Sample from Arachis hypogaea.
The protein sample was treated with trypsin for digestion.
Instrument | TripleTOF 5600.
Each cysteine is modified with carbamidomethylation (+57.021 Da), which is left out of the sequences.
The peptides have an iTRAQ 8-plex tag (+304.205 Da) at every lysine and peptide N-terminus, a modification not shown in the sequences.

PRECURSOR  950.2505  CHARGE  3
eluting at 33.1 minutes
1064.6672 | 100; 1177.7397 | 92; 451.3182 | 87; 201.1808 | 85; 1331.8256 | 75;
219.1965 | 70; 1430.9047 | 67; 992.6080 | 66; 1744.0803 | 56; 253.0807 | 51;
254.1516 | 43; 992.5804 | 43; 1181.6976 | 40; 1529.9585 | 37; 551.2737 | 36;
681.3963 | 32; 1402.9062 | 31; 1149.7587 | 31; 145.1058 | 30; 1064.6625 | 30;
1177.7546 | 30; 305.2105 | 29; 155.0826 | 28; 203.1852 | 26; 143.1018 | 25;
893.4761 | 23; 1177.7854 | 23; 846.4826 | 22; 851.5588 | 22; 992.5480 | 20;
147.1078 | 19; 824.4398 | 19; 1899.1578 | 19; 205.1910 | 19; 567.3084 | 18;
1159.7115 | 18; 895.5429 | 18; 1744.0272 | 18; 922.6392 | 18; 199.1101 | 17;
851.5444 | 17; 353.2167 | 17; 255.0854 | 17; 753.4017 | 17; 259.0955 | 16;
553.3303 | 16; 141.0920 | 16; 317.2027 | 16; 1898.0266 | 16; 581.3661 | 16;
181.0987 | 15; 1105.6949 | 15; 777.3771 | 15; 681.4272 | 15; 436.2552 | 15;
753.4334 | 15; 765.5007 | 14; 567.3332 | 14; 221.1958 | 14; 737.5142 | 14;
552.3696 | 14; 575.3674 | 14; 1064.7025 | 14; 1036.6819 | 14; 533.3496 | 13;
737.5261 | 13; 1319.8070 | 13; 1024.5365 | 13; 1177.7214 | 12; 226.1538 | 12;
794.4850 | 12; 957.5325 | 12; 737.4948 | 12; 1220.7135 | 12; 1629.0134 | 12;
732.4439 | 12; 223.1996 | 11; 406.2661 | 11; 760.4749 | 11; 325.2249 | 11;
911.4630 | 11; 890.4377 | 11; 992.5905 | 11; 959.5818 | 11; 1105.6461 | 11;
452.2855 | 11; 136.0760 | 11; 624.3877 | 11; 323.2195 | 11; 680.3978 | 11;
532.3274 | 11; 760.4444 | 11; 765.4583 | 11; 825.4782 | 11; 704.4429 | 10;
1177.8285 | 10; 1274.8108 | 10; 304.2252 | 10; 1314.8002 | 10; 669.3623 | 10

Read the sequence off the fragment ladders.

From precursor m/z 950.2505 and charge 3+, the neutral mass comes to 2847.730 Da.

The y ions, taken from the C-terminus, build up from water plus a proton (19.018):
y1 451.3182: +432.3004 = K(+304.21)
y3 681.3963: +230.0781 = a gap consistent with E + T
y4 794.4850: +113.0887 = L/I
y5 895.5429: +101.0579 = T
y6 992.5905: +97.0476 = P
y8 1220.7135: +228.1230 = a gap consistent with D + L/I, or E + V
From the last y ion to the whole peptide (MH+): 1628.02 = a stretch of undetermined residues

b series, read from the N-terminus, beginning at a proton (1.007):
b1 737.5142: +736.5069 = K(+304.21) with the terminal +304.21
b2 851.5588: +114.0446 = N
b4 1064.6672: +213.1084 = a gap consistent with G + R, or N + V
b5 1177.7546: +113.0874 = L/I
b6 1274.8108: +97.0562 = P
b7 1331.8256: +57.0148 = G
b8 1430.9047: +99.0791 = V
b9 1529.9585: +99.0538 = V
b10 1629.0134: +99.0549 = V

That gives KN[gap 213.1084]LPGVVV[gap 228.1230]PTL[gap 230.0781]K; these steps do not settle the rest. Mass does not tell L from I, so L stands for either.

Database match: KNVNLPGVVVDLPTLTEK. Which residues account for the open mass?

Gap 213.1084 -> VN (213.111)
Gap 228.1230 -> DL (228.111)
Gap 230.0781 -> TE (230.090)
The peptide's calculated mass is 2847.720 Da.

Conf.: 0.99
Peak annotations: 1064.6672 b4; 451.3182 y1; 1331.8256 b7; 1430.9047 b8; 1744.0803 b11; 254.1516 internal PGV; 1529.9585 b9; 681.3963 y3; 1402.9062 a8; 1149.7587 a5; 1177.7546 b5; 305.2105 cleaved tag; 851.5588 b2; 895.5429 y5; 922.6392 a3; 353.2167 internal PGVV; 1105.6949 y7; 737.5142 b1; 794.4850 y4; 1220.7135 y8; 1629.0134 b10; 992.5905 y6; 452.2855 internal PGVVV; 1274.8108 b6; 1314.8002 b7-NH3